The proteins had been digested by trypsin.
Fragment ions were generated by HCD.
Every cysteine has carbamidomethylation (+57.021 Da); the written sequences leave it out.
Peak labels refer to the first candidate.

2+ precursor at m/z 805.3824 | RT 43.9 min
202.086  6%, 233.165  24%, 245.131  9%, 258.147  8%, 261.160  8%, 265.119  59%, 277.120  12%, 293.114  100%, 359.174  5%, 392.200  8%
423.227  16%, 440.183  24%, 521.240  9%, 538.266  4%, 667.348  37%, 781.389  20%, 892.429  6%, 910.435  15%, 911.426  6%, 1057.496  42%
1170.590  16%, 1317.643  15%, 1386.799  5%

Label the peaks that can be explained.
423.227,y3 +FEK
667.348,y5 +PF
781.389,y6 +N
910.435,y7 +E
1057.496,y8 +F
1170.590,y9 +L
1317.643,y10 +F
293.114,b2 +YE
440.183,b3 +F
258.147,y2-H2O
892.429,y7-H2O
265.119,a2
233.165,int. FL-CO
245.131,int. PF
261.160,int. FL
277.120,int. EF
359.174,int. NPF
392.200,int. PFF
521.240,int. PFFE

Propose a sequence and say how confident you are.
1) YEFLFENPFFEK: firm, 99%

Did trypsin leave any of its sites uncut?
Zero missed sites.

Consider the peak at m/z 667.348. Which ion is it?
That's y5 at m/z 667.348, in other words the last 5 residues (PFFEK), charge 1+.